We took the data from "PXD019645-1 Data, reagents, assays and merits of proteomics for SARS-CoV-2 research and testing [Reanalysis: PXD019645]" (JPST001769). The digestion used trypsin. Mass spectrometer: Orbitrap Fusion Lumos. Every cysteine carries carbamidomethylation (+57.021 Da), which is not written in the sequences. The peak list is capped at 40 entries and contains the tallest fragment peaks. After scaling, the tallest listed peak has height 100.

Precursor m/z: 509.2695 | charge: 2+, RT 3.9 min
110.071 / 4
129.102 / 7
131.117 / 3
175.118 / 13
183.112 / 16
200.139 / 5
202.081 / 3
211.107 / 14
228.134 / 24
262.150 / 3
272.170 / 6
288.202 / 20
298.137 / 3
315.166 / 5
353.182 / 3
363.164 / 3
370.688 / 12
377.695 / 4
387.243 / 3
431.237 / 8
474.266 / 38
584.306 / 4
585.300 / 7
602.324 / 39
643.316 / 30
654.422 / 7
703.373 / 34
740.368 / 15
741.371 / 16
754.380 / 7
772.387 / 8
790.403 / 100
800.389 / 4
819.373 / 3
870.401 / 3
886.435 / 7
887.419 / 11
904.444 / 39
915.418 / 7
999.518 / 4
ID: LNSTQGEIR (prob. 99%)
PTMs: none
Monoisotopic mass: 1016.5251 Da
Bond coverage: 7 of 8
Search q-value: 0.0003
Neutral mass: 1016.524 Da
Order taken from the database: G6-E7
Identified fragments:
110.071 / 4 = ?
129.102 / 7 = ?
131.117 / 3 = ?
175.118 / 13 = y1
183.112 / 16 = ?
200.139 / 5 = a2
202.081 / 3 = int. NS
211.107 / 14 = b2-NH3
228.134 / 24 = b2
262.150 / 3 = ?
272.170 / 6 = ?
288.202 / 20 = y2
298.137 / 3 = b3-NH3
315.166 / 5 = b3
353.182 / 3 = ?
363.164 / 3 = ?
370.688 / 12 = ?
377.695 / 4 = ?
387.243 / 3 = ?
431.237 / 8 = ?
474.266 / 38 = y4
584.306 / 4 = ?
585.300 / 7 = y5-NH3
602.324 / 39 = y5
643.316 / 30 = ?
654.422 / 7 = ?
703.373 / 34 = y6
740.368 / 15 = ?
741.371 / 16 = ?
754.380 / 7 = ?
772.387 / 8 = y7-H2O
790.403 / 100 = y7
800.389 / 4 = ?
819.373 / 3 = ?
870.401 / 3 = ?
886.435 / 7 = y8-H2O
887.419 / 11 = y8-NH3
904.444 / 39 = y8
915.418 / 7 = ?
999.518 / 4 = ?